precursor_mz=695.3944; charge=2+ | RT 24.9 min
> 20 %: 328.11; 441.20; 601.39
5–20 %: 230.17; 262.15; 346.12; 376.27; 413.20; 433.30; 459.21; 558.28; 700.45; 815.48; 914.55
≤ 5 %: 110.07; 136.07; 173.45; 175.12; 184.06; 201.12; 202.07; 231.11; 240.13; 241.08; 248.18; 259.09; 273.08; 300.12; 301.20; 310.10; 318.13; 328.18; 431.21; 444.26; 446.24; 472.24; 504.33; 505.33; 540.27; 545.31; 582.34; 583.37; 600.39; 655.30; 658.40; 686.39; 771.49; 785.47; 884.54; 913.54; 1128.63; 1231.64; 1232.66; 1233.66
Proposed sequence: (+229.16)-TDVILIEDSR [90%]
Modifications: a TMT 6/10/11-plex tag on the N-terminus
Monoisotopic mass: 1388.7714 Da
Error: +2.0 ppm
Intensity explained: 8%
Observed mass: 1388.774 Da
Assignments: 175.12 (y1+), 230.17 (intact tag), 262.15 (y2+), 446.24 (b2+), 545.31 (b3+), 658.40 (b4+), 686.39 (precursor-H2O++), 771.49 (b5+), 1128.63 (b8+)

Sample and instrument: The sample is from Arabidopsis thaliana. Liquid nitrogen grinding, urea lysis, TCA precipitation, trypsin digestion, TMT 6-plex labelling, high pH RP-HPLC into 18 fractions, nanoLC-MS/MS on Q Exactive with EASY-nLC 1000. Sample conditions: material: seedling. The protein sample was treated with trypsin for digestion. Mass spectrometer: Q Exactive. Fragmentation method: HCD.